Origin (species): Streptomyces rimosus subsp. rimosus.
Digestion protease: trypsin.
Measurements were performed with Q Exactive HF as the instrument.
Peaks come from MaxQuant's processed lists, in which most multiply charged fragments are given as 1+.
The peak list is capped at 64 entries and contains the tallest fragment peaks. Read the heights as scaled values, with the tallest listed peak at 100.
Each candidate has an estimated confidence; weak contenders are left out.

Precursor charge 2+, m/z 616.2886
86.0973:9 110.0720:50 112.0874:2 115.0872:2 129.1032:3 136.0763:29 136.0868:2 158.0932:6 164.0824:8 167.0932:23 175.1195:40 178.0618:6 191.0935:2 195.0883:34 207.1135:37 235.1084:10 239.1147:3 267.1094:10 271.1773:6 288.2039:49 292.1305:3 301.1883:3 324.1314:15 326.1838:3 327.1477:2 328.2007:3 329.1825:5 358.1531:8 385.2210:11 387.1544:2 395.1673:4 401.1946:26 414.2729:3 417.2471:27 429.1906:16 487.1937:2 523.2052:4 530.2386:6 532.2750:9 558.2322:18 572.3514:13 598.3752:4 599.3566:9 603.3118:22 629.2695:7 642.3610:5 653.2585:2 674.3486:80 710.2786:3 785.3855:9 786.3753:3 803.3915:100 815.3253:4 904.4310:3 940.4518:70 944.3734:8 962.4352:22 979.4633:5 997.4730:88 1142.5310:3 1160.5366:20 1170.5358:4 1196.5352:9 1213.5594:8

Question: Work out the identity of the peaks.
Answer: y1 = 175.1195; y2 = 288.2039; y3 = 417.2471; y4 = 532.2750; y5 = 603.3118; y6 = 674.3486; y7 = 803.3915; y8 = 940.4518; y9 = 997.4730; y10 = 1160.5366; b2 = 235.1084; b3 = 292.1305; b4 = 429.1906; b5 = 558.2322; b6 = 629.2695; b9 = 944.3734; y1-NH3 = 158.0932; y2-NH3 = 271.1773; y7-H2O = 785.3855; y9-H2O = 979.4633; y10-H2O = 1142.5310; a2 = 207.1135; a4 = 401.1946; a5 = 530.2386; internal GH-CO = 167.0932; internal GH = 195.0883; internal HE-CO = 239.1147; internal HE = 267.1094; internal GHE = 324.1314; internal YGH = 358.1531; internal EAAD = 387.1544; internal GHEA = 395.1673; internal YGHE = 487.1937; L/I immonium = 86.0973; H immonium = 110.0720; R-NH3 immonium = 112.0874; Y immonium = 136.0763

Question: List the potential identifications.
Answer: AYGHEAADEIR
Probability: 0.99

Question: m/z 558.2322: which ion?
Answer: Ion: b5. m/z: 558.2322. Corresponds to the first 5 residues (AYGHE), charge 1+.

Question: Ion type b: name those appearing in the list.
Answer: b2, b3, b4, b5, b6 and b9.

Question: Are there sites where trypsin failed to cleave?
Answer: No.

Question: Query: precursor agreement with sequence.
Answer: The calculated m/z equals 616.2887; accordingly, the error equals -0.2 ppm.